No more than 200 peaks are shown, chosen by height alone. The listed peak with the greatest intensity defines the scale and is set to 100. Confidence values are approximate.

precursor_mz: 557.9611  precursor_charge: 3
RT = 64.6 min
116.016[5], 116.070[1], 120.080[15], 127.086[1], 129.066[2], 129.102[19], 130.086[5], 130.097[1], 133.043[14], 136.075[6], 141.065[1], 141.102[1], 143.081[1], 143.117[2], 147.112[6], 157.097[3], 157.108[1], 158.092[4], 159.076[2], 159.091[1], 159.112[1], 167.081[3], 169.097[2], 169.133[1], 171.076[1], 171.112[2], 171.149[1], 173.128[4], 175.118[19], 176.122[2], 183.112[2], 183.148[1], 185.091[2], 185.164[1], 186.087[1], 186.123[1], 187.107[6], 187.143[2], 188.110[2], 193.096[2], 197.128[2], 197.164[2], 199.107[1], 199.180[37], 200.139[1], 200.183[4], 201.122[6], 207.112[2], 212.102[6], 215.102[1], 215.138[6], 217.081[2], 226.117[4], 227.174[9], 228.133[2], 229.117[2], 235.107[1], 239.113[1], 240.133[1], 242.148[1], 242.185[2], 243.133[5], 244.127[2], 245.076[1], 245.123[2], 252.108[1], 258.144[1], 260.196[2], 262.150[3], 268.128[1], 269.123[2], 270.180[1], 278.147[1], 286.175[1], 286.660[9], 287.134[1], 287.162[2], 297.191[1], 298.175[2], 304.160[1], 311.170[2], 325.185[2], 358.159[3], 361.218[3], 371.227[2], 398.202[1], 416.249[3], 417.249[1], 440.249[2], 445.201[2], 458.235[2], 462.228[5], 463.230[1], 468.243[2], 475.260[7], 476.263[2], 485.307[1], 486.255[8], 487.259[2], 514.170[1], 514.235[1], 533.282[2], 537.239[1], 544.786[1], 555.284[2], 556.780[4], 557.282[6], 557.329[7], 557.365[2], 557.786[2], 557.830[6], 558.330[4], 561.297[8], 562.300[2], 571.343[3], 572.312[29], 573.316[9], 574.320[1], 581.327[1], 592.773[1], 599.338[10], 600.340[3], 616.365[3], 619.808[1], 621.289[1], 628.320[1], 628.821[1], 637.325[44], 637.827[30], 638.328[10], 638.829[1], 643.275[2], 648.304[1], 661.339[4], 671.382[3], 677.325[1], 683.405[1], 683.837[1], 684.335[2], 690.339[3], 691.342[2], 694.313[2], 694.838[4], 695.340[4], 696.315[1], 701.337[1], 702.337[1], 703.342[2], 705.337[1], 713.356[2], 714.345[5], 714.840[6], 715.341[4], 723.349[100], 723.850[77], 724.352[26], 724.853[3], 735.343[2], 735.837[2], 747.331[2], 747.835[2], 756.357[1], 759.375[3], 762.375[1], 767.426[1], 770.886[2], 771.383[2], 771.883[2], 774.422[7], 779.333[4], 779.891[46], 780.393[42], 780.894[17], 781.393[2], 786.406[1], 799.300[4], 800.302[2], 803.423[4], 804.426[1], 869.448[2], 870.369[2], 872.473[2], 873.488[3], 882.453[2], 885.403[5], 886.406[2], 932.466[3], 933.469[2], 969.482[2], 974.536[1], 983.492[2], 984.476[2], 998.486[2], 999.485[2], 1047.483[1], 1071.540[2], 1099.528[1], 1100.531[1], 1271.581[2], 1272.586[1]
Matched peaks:
ion	m/z
y1 +R	175.118
y2 +E	304.160
y4 +GT	462.228
y5 +V	561.297
y6 +E	690.339
y7 +L	803.423
y8 +E	932.466
y9 2+ +R	544.786
y11 2+ +GQ	637.325
y12 2+ +D	694.838
y13 2+ +G	723.349
y14 2+ +L	779.891
b2 +IL	227.174
b8	869.448
y1-H2O	157.108
y1-NH3	158.092
y2-NH3	287.134
y4-NH3	445.201
y9-NH3	1071.540
y11-H2O 2+	628.320
y13-H2O 2+	714.345
y13-NH3 2+	714.840
y14-H2O 2+	770.886
y14-NH3 2+	771.383
a2	199.180
internal VG-CO	129.102
internal GT-H2O	141.065
internal LG-CO	143.117
internal VG	157.097
internal GT	159.076
internal LG	171.112
internal GQ	186.087
internal EV-CO	201.122
internal EL-CO	215.138
internal EV	229.117
internal VGT-H2O	240.133
internal EL	243.133
internal VGT	258.144
y1 13C	176.122
a2 13C	200.183
y4 13C	463.230
y5 13C	562.300
y11-H2O 2+ 13C	628.821
y11 2+ 13C	637.827
y11 2+ 13C2	638.328
y11 2+ 13C3	638.829
y6 13C	691.342
y12 2+ 13C	695.340
y13-NH3 2+ 13C	715.341
y13 2+ 13C	723.850
y13 2+ 13C2	724.352
y13 2+ 13C3	724.853
y14-NH3 2+ 13C	771.883
y14 2+ 13C	780.393
y14 2+ 13C2	780.894
y14 2+ 13C3	781.393
y7 13C	804.426
y8 13C	933.469
Possible identities: {"ILGDGQRELEVGTER": "confident, 99%"}
Modified residues: none
Matched intensity: 61%
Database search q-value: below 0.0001
Protein: Pyridoxal-dependent decarboxylase domain-containing protein 1 (PDXDC1, A0A671V460)
Organism: Sparus aurata
Precursor neutral mass: 1670.861 Da

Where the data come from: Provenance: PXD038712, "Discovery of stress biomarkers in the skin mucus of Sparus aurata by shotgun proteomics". organism=Sparus aurata. Sample conditions: material: skin mucus; treatment: hypoxia. The sample was digested using trypsin. The measurements were made on Q Exactive.